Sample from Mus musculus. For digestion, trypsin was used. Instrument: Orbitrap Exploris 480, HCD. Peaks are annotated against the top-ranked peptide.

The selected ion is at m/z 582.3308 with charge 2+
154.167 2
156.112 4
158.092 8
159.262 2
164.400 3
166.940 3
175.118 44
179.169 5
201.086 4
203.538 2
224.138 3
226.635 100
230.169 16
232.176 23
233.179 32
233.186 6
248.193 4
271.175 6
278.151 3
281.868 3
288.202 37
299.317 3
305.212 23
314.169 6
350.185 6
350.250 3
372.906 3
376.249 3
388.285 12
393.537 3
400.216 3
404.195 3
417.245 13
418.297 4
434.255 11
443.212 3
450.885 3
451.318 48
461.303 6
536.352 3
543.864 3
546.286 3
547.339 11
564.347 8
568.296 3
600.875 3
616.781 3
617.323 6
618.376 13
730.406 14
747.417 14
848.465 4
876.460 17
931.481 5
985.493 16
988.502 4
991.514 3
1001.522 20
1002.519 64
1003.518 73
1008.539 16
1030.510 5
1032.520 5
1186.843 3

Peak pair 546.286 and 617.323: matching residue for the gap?
Observed 71.037, residue mass 71.037, matched to alanine (A).

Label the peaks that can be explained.
| m/z | ion |
|---|---|
| 158.092 | y(1)-NH3 |
| 175.118 | y(1) |
| 271.175 | y(2)-NH3 |
| 288.202 | y(2) |
| 305.212 | intact tag |
| 314.169 | internal-LAE |
| 400.216 | y(3)-NH3 |
| 417.245 | y(3) |
| 434.255 | b(1) |
| 443.212 | internal-LAEE |
| 546.286 | y(4) |
| 547.339 | b(2) |
| 617.323 | y(5) |
| 618.376 | b(3) |
| 730.406 | y(6) |
| 747.417 | b(4) |
| 848.465 | a(5) |
| 876.460 | b(5) |

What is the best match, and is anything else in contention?
(tmtpro)-ELAEELR (99%)